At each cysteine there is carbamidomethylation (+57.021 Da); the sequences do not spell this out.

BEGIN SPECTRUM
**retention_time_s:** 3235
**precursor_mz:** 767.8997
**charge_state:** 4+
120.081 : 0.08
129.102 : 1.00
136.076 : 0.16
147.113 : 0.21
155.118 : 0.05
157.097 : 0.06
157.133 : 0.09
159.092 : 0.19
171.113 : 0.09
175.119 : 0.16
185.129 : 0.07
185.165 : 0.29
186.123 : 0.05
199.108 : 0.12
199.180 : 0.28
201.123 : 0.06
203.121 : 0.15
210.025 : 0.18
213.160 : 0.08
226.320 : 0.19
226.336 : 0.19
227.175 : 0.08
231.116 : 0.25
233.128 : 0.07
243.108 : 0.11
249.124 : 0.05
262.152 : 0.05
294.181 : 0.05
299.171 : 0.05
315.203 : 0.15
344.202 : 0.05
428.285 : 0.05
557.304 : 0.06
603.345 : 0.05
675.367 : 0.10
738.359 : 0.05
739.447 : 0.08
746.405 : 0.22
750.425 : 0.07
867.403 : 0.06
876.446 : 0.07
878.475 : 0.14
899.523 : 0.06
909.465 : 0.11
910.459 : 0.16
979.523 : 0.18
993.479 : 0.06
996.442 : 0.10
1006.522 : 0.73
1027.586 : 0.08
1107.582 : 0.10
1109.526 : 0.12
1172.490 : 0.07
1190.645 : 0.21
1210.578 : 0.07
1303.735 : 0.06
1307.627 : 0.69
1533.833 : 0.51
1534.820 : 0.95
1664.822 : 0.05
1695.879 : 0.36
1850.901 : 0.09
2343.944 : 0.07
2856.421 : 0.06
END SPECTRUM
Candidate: VIKGVEVTVGHEQEEGGKWPYAGTAEAVK
P(correct): 60%
Fragment annotation:
147.11: y_1 +K
675.37: y_7
746.41: y_8 +A
909.47: y_9 +Y
1006.52: y_10 +P
2856.42: y_27
213.16: b_2 +VI
129.10: y_1-H2O
185.17: a_2
136.08: imm Y
159.09: imm W

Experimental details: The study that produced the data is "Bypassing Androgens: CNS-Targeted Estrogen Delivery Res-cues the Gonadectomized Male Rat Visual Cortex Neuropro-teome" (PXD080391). Organism: Rattus norvegicus. Recorded for this sample: strain: Brown Norway; material: visual cortex; treatment: orchiectomy. Proteins were proteolysed with trypsin. Instrument = Orbitrap Exploris 480.